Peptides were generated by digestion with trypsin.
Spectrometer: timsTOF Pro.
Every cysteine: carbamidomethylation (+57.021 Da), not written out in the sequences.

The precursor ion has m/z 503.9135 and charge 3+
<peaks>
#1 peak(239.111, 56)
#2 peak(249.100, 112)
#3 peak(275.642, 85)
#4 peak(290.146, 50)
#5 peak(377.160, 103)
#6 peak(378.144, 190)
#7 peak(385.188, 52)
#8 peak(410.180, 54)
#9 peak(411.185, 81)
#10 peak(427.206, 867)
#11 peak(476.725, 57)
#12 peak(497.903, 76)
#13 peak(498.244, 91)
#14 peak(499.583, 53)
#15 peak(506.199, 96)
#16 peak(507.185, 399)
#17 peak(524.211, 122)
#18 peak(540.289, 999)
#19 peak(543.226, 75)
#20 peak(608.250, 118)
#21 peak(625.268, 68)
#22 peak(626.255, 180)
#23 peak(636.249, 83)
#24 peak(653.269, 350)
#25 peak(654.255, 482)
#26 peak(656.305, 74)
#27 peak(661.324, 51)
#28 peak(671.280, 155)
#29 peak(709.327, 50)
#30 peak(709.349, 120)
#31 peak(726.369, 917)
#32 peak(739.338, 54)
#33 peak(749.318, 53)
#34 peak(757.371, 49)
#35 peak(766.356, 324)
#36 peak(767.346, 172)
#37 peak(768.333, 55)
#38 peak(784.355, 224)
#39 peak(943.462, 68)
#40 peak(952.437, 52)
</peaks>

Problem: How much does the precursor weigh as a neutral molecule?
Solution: (m/z − 1.00728) × 3 = 1508.719 Da.

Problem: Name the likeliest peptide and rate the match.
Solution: QHEEFIWLHDR (99%)

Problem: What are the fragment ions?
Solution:
  249.10 b2-NH3
  290.15 y2
  377.16 b3-H2O
  378.14 b3-NH3
  410.18 y3-NH3
  427.21 y3
  506.20 b4-H2O
  507.19 b4-NH3
  524.21 b4
  540.29 y4
  653.27 b5-H2O
  654.26 b5-NH3
  671.28 b5
  709.35 y5-NH3
  726.37 y5
  766.36 b6-H2O
  952.44 b7-H2O

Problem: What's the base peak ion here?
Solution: Peak at m/z 540.289, assigned y4: the last 4 residues (LHDR), charge 1+.

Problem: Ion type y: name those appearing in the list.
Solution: y2, y3, y4 and y5.

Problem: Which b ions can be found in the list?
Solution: b4 and b5.

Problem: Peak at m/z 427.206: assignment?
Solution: m/z 427.206 = y3; the last 3 residues (HDR), charge 1+.